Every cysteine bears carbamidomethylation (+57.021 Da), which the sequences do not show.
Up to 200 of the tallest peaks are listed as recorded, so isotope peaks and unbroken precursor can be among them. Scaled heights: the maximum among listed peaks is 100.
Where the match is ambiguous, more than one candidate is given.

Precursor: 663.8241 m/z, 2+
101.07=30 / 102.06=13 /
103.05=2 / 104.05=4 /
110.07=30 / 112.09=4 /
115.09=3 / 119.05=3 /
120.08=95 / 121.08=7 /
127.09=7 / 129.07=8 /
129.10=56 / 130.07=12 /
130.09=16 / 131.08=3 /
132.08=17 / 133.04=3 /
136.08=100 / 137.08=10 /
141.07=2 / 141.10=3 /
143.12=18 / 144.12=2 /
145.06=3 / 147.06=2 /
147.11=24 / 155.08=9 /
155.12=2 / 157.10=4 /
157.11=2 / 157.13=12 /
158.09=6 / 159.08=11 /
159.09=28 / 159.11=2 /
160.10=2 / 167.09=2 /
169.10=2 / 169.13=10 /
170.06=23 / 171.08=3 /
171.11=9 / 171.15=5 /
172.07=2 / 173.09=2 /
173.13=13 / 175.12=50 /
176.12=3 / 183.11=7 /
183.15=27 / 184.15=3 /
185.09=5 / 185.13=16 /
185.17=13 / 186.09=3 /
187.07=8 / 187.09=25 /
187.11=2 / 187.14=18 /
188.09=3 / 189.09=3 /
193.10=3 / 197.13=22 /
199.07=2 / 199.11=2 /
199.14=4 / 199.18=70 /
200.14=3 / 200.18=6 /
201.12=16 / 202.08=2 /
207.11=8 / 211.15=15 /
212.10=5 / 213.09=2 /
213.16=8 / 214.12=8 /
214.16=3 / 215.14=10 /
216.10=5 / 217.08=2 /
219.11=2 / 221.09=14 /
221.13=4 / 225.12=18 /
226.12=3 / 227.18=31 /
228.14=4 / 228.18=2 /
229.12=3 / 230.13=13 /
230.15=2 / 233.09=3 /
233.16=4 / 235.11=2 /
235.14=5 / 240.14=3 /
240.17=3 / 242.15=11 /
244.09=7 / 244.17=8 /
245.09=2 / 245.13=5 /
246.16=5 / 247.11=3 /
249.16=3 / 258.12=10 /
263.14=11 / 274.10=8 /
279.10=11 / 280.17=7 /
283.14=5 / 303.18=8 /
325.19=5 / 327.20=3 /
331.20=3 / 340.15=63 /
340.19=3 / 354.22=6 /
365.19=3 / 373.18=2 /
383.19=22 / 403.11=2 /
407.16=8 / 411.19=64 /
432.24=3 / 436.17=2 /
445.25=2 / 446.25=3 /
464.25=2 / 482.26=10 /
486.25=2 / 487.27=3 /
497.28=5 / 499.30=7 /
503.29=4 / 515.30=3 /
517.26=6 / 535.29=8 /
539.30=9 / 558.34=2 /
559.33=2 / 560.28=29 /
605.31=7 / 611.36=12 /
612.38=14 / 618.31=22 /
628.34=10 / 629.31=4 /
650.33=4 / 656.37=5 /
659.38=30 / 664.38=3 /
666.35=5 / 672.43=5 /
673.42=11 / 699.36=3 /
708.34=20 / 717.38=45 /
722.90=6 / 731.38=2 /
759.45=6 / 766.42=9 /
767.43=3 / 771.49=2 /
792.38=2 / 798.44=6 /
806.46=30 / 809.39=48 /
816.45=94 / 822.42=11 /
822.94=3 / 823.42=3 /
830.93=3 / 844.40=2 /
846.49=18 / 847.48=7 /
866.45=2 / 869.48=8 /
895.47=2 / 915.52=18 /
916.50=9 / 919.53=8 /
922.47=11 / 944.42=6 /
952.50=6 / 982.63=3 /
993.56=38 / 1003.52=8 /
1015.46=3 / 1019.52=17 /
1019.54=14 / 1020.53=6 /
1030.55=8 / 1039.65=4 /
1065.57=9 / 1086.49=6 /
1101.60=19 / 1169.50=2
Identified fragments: y1 175.12; y2 246.16; y3 432.24; y5 708.34; y6 809.39; y7 922.47; y8 1019.54; b2 221.09; y1-H2O 157.11; y1-NH3 158.09; y6-NH3 792.38; a2 193.10; E immonium 102.06; R-NH3 immonium 112.09; F immonium 120.08; Y immonium 136.08; W immonium 159.09; F immonium isotope 121.08; Y immonium isotope 137.08; W immonium isotope 160.10; y1 isotope 176.12
Proposed sequence: YGSPITFEWAR (prob. 90%)
Explained intensity: 20%
Cleavages seen: 8 of 10
Species: Trypanosoma brucei

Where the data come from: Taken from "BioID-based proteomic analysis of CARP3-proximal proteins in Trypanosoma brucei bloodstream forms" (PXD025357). Organism: Trypanosoma brucei. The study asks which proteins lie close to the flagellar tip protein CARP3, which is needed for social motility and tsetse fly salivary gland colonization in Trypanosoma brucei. Sample details: material: cells; time: bloodstream form. Digestion enzyme: trypsin. Acquired on Q Exactive. Charge deconvolution was applied to those fragments whose charge was readable.